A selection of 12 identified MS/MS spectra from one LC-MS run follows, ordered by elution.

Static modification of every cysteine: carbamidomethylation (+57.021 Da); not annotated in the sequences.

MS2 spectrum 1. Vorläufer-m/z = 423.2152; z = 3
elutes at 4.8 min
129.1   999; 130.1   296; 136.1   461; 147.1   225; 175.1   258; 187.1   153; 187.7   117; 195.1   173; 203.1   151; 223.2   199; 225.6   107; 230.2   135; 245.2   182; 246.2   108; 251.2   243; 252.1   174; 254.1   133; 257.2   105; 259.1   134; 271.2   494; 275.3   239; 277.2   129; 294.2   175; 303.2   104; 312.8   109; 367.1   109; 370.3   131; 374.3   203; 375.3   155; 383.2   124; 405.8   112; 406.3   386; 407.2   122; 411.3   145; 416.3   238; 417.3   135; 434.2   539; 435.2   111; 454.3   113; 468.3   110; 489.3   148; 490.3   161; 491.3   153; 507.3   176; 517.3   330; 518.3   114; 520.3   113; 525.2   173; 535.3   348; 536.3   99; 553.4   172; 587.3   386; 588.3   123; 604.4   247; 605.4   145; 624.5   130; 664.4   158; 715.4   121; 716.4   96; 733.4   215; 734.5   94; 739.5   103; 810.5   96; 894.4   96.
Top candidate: RNYTEDDVKK
How sure: confident
Matched peaks: 129.1 (a1 or y1-H2O), 434.2 (b3), 271.2 (b2), 136.1 (Imm-Y), 406.3 (a3), 587.3 (y5-NH3), 535.3 (b4), 517.3 (b4-H2O), 604.4 (y5), 275.3 (y2), 147.1 (y1), 733.4 (y6), 374.3 (y3), 245.2 (y4++ or y6+++), 507.3 (a4), 664.4 (b5), 489.3 (y4), 254.1 (b2-NH3), 588.3 (y5-NH3 iso1), 518.3 (b4-H2O iso1), 435.2 (b3 iso1), 367.1 (y6++), 257.2 (y2-H2O), 536.3 (b4 iso1), 894.4 (b7), 734.5 (y6 iso1)

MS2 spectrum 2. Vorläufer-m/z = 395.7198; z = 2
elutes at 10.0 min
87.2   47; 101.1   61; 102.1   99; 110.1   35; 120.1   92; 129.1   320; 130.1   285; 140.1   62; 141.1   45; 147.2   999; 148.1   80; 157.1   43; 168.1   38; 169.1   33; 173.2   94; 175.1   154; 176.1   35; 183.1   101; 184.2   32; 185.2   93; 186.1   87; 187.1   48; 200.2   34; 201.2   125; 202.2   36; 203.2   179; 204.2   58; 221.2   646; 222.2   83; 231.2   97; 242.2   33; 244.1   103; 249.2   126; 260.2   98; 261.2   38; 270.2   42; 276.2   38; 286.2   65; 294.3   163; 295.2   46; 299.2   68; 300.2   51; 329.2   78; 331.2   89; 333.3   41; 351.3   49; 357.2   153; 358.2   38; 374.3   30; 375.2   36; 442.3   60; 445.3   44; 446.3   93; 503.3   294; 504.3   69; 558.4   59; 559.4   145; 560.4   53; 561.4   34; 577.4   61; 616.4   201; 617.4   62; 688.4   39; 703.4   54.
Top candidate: SSLGDAIK
How sure: confident
Matched peaks: 147.2 (y1), 129.1 (y1-H2O), 503.3 (y5), 616.4 (y6), 175.1 (b2), 260.2 (y2 or a3), 446.3 (y4), 331.2 (y3), 504.3 (y5 iso1), 617.4 (y6 iso1), 442.3 (b5-H2O), 703.4 (y7), 157.1 (b2-H2O), 270.2 (b3-H2O), 242.2 (y2-H2O)

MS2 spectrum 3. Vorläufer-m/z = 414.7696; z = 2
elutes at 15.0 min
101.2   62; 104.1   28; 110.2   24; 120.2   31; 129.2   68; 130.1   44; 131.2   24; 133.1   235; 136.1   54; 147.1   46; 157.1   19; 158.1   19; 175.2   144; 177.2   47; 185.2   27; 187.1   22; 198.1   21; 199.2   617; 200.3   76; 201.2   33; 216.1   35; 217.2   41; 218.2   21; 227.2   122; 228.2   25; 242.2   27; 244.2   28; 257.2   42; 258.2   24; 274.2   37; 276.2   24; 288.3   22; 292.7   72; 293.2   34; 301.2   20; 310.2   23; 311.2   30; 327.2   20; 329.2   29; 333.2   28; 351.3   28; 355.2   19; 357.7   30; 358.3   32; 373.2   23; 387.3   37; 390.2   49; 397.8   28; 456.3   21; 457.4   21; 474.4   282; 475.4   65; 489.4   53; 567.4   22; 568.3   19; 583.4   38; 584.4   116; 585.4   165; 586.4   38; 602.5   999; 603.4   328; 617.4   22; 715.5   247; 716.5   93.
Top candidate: IIQSLVR
How sure: confident
Matched peaks: 602.5 (y5), 199.2 (a2), 603.4 (y5 iso1), 474.4 (y4), 715.5 (y6), 585.4 (y5-NH3), 175.2 (y1), 227.2 (b2), 584.4 (y5-H2O), 716.5 (y6 iso1), 475.4 (y4 iso1), 257.2 (y2-NH3), 586.4 (y5-NH3 iso1), 387.3 (y3), 274.2 (y2), 457.4 (y4-NH3), 456.3 (y4-H2O), 327.2 (a3), 158.1 (y1-NH3), 157.1 (y1-H2O), 355.2 (b3)

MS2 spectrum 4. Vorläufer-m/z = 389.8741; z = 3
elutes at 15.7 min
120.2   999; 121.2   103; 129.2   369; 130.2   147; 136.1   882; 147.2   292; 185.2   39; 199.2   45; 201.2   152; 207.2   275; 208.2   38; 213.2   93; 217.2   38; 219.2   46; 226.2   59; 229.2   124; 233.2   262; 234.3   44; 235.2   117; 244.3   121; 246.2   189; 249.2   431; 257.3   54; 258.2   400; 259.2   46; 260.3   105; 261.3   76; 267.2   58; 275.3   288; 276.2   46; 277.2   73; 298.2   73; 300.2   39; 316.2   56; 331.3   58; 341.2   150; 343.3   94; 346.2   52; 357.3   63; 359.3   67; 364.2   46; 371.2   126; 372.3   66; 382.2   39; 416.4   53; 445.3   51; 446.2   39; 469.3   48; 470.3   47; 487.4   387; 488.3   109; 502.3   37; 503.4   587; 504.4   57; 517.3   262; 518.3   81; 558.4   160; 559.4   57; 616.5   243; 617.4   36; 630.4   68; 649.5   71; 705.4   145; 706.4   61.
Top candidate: VESFFAPDKK
How sure: confident
Matched peaks: 120.2 (Imm-F), 258.2 (y2-NH3), 487.4 (y4), 129.2 (y1-H2O), 147.2 (y1), 275.3 (y2), 558.4 (y5), 201.2 (a2), 341.2 (b6++), 705.4 (y6), 229.2 (b2), 244.3 (y4++), 488.3 (y4 iso1), 298.2 (b3-H2O), 706.4 (y6 iso1), 559.4 (y5 iso1), 316.2 (b3), 257.3 (y2-H2O), 445.3 (b4-H2O), 469.3 (y4-H2O)

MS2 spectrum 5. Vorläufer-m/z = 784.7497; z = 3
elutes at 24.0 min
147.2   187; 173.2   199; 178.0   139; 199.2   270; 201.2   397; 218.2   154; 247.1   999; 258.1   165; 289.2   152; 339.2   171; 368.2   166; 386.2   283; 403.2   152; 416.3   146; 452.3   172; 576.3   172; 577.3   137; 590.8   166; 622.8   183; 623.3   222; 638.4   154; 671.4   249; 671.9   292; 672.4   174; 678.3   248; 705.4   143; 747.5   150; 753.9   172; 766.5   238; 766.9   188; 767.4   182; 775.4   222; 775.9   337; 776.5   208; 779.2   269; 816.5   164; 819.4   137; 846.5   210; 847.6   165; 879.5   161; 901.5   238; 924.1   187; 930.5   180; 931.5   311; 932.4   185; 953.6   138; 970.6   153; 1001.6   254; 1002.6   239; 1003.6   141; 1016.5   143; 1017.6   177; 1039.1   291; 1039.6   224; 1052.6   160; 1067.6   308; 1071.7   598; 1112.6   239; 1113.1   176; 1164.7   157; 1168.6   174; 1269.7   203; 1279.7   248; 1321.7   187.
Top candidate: KFATSVLVINDGSSDKTEEIAK
How sure: probable
Matched peaks: 201.2 (y2-NH3), 931.5 (a9), 1067.6 (b20++), 1039.1 (y20++), 1279.7 (y12), 1112.6 (y21++), 623.3 (b12++), 846.5 (b8), 147.2 (y1), 753.9 (y14++), 258.1 (b2-H2O), 1164.7 (y11), 218.2 (y2), 747.5 (b7)

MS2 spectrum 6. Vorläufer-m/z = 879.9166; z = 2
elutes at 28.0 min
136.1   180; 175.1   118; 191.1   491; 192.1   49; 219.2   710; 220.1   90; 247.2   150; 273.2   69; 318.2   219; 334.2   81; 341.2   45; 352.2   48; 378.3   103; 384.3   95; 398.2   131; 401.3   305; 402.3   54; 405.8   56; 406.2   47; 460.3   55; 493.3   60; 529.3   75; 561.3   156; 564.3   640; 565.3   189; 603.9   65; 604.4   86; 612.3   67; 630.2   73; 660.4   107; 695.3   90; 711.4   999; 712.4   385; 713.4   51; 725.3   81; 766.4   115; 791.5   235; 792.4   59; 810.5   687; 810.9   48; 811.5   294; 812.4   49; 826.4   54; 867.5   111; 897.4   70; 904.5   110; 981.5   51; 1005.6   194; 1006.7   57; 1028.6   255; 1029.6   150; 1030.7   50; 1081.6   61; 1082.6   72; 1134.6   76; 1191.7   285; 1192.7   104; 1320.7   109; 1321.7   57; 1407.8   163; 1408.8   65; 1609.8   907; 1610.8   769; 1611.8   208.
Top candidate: TSYSEGETIMVTGEVR
How sure: probable
Matched peaks: 1191.7 (y11), 791.5 (y7), 1005.6 (y9), 136.1 (Imm-Y), 1407.8 (y13), 561.3 (y5), 175.1 (y1), 904.5 (y8), 1320.7 (y12), 660.4 (y6), 1192.7 (y11 iso1), 334.2 (b3-H2O), 1134.6 (y10), 1408.8 (y13 iso1), 1081.6 (b10-H2O), 792.4 (y7 iso1), 1321.7 (y12 iso1), 1006.7 (y9 iso1), 460.3 (y4), 352.2 (b3)

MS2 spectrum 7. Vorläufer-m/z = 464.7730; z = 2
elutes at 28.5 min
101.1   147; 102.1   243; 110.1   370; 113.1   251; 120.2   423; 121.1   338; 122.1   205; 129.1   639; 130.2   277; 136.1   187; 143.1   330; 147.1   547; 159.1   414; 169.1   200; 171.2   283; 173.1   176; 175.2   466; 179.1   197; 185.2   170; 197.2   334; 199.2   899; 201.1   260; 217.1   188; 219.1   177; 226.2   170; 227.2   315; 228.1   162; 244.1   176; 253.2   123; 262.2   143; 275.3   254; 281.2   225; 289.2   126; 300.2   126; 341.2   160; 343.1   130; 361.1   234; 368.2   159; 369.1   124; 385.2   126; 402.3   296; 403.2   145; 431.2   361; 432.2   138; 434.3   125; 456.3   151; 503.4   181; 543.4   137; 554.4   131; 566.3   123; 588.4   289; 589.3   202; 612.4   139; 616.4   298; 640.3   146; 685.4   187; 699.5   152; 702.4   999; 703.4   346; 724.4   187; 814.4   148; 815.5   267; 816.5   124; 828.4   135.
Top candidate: LLNWINR
How sure: confident
Matched peaks: 702.4 (y5), 199.2 (a2), 175.2 (y1), 159.1 (Imm-W), 703.4 (y5 iso1), 227.2 (b2), 402.3 (y3), 588.4 (y4), 815.5 (y6), 685.4 (y5-NH3), 341.2 (b3), 640.3 (b5), 289.2 (y2), 816.5 (y6 iso1)

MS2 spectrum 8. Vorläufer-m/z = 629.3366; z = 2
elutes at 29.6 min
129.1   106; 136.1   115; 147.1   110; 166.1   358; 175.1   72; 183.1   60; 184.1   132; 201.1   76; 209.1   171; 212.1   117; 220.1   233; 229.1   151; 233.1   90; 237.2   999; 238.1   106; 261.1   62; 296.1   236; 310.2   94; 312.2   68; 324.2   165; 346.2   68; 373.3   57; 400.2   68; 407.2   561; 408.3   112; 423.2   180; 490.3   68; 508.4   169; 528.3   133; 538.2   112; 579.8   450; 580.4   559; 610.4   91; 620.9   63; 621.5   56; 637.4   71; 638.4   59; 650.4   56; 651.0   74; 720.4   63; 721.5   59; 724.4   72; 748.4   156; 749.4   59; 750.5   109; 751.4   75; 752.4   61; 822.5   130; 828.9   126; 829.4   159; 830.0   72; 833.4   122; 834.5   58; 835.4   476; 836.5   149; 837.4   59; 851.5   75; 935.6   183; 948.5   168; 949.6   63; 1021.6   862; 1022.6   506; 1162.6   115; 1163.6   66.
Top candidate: VHWDVLTPYK
How sure: confident
Matched peaks: 237.2 (b2), 1021.6 (y8), 407.2 (y3), 1022.6 (y8 iso1), 835.4 (y7), 579.8 (y9++), 220.1 (b2-NH3), 423.2 (b3), 209.1 (a2), 508.4 (y4), 948.5 (b8), 836.5 (y7 iso1), 833.4 (b7-H2O), 136.1 (Imm-Y), 408.3 (y3 iso1), 538.2 (b4), 147.1 (y1), 750.5 (b6), 129.1 (y1-H2O), 310.2 (y2), 851.5 (b7), 637.4 (b5), 490.3 (y4-H2O), 720.4 (y6), 949.6 (b8 iso1), 834.5 (b7-H2O iso1), 621.5 (y5)

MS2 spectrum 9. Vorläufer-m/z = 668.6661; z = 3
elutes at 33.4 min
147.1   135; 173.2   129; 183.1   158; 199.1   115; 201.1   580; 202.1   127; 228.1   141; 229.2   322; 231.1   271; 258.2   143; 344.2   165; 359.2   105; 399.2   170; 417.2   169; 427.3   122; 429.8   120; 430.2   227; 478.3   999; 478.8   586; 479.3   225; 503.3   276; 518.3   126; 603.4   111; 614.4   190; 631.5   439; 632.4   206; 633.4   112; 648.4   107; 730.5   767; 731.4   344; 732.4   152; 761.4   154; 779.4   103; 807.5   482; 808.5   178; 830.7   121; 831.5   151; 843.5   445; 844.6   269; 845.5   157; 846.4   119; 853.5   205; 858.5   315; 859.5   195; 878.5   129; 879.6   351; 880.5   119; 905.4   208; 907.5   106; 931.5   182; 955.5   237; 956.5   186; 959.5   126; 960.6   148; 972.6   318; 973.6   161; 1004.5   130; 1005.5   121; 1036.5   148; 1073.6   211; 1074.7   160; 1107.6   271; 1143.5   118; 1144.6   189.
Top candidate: LDSTGEEQATEIVQNIEK
How sure: confident
Matched peaks: 730.5 (y6), 201.1 (a2), 843.5 (y7), 631.5 (y5), 879.6 (y16-H2O++), 731.4 (y6 iso1), 229.2 (b2), 972.6 (y8), 503.3 (y4), 844.6 (y7 iso1), 955.5 (y8-NH3), 1073.6 (y9), 632.4 (y5 iso1), 614.4 (y5-NH3), 1144.6 (y10), 931.5 (b9), 417.2 (b4), 973.6 (y8 iso1), 1074.7 (y9 iso1), 258.2 (y2-H2O), 147.1 (y1), 1143.5 (b11-H2O), 603.4 (b6)

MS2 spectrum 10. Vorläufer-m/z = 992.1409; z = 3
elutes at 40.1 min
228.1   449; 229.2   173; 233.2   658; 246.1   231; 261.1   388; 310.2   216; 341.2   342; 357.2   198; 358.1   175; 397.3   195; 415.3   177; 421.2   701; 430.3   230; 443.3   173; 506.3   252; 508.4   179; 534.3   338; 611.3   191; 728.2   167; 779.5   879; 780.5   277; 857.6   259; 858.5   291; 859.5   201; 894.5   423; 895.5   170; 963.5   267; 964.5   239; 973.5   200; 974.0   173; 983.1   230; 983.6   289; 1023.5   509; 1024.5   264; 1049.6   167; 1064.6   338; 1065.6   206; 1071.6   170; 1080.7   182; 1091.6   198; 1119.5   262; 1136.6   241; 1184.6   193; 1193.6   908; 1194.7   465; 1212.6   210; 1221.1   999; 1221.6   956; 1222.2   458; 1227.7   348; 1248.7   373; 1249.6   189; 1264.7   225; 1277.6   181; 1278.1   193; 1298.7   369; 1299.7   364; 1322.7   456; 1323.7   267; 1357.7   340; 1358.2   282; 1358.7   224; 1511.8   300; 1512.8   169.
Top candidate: M(+15.99)LCIPMDHGISNGPIEGLEDPASTIYK
How sure: confident
Matched peaks: 1221.1 (y23++), 1193.6 (y11), 779.5 (y7), 421.2 (b3), 233.2 (a2), 1023.5 (y9), 1194.7 (y11 iso1), 1322.7 (y12), 894.5 (y8), 261.1 (b2), 1357.7 (y25++), 534.3 (b4), 780.5 (y7 iso1), 1323.7 (y12 iso1), 1024.5 (y9 iso1), 1119.5 (y10-NH3), 506.3 (a4 or y4-H2O), 1136.6 (y10), 310.2 (y2), 1184.6 (b10), 1278.1 (y24++), 611.3 (y5), 895.5 (y8 iso1), 1071.6 (b9), 1049.6 (y20++)

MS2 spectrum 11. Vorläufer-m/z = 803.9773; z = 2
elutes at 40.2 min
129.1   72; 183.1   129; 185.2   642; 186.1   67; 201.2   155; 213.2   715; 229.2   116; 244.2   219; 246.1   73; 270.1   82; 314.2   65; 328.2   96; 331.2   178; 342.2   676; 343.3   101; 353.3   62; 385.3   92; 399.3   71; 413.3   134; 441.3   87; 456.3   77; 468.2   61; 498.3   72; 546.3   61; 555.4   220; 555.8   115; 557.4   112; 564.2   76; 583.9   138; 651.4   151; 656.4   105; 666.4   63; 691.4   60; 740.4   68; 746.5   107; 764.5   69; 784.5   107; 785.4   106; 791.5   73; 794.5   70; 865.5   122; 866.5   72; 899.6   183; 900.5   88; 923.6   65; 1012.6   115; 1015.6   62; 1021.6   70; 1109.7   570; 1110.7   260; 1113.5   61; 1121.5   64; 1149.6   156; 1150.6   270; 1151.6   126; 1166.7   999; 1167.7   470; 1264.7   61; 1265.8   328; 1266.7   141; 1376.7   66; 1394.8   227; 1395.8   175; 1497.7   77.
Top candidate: IVEVGPIDQVLLSPK
How sure: confident
Matched peaks: 1166.7 (y11), 213.2 (b2), 342.2 (b3), 185.2 (a2), 1109.7 (y10), 1167.7 (y11 iso1), 1265.8 (y12), 1110.7 (y10 iso1), 1394.8 (y13), 555.4 (y10++), 244.2 (y2), 899.6 (y8), 331.2 (y3), 1395.8 (y13 iso1), 1149.6 (y11-NH3), 1266.7 (y12 iso1), 583.9 (y11++), 413.3 (a4), 1012.6 (y9), 557.4 (y5), 784.5 (y7), 656.4 (y6), 900.5 (y8 iso1), 441.3 (b4), 129.1 (y1-H2O), 498.3 (b5), 1376.7 (y13-H2O), 923.6 (a9), 546.3 (y10-H2O++), 691.4 (b7-NH3)

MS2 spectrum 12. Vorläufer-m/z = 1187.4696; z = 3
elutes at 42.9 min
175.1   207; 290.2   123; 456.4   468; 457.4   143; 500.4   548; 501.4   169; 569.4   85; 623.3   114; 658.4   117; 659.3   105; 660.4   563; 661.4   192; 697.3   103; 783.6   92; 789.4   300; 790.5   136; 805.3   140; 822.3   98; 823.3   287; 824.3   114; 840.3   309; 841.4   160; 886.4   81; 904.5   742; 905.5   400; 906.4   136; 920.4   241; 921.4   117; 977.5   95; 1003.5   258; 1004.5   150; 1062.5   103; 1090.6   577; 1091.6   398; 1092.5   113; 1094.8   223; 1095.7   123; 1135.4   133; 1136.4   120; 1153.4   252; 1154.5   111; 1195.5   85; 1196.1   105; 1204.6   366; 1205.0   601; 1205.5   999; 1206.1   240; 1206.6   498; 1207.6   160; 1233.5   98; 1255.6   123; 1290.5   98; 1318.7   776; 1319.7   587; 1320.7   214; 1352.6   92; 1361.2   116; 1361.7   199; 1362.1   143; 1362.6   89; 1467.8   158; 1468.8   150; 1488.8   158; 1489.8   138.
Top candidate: YNDDDGCPDTPGEGDSDFDGILDSVDECPLDR
How sure: probable
Matched peaks: 1205.5 (y10), 1318.7 (y11), 904.5 (y7), 1319.7 (y11 iso1), 1090.6 (y9), 660.4 (y5), 500.4 (y4), 905.5 (y7 iso1), 1091.6 (y9 iso1), 1204.6 (y22++), 840.3 (b7), 789.4 (y6), 823.3 (b7-NH3), 1003.5 (y8), 1153.4 (b10), 920.4 (b8-NH3), 175.1 (y1), 661.4 (y5 iso1), 501.4 (y4 iso1), 841.4 (b7 iso1), 1488.8 (y13), 1004.5 (y8 iso1), 1489.8 (y13 iso1), 790.5 (y6 iso1), 1135.4 (b10-H2O), 290.2 (y2), 921.4 (b8-NH3 iso1), 1361.2 (y25++), 623.3 (b5), 824.3 (b7-NH3 iso1), 1154.5 (b10 iso1), 1290.5 (b12-NH3), 822.3 (b7-H2O), 1233.5 (b11-NH3), 1195.5 (y22-H2O++), 886.4 (y7-H2O)

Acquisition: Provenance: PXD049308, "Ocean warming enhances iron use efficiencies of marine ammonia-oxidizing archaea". The sample under study is from Nitrosopumilus maritimus SCM1. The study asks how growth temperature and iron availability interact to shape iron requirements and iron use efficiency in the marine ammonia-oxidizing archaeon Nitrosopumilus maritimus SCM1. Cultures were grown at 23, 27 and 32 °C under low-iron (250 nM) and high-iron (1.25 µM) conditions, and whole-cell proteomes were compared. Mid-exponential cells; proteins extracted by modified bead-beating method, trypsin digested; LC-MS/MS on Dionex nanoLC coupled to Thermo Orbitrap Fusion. Experimental condition: strain: SCM1; material: whole cells; medium: trace metal clean medium with 1 mM ammonia. The peptides come from proteins digested with trypsin. The experiment used Orbitrap Fusion as its mass spectrometer. Fragment m/z values are accurate only to about 0.5.